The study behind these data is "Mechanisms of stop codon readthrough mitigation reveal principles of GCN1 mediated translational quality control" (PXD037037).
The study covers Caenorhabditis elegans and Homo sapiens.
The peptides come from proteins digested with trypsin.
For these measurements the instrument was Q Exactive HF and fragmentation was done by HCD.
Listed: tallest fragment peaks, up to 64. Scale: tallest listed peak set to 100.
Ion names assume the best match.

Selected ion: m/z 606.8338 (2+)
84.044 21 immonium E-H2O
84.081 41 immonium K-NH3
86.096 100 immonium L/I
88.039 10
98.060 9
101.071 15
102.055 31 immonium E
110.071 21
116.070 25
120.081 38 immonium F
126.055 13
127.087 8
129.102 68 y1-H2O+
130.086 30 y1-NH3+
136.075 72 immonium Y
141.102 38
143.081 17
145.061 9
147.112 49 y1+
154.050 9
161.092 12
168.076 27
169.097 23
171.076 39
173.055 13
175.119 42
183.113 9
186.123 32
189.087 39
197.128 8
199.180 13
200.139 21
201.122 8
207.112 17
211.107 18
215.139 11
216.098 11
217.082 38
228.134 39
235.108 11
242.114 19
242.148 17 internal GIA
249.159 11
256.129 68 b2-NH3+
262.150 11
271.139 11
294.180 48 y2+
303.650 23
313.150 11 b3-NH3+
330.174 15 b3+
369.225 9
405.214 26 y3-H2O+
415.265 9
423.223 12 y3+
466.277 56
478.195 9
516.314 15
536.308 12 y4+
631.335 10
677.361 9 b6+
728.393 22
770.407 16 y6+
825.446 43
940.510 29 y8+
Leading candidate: SK(cam)GIAYIEFK
Assignment confidence: weak
Other possibilities: (cam)-SKGIAYIEFK - very weak
Positional isomers that this scan does not fully resolve.
Neutral mass: 1211.653 Da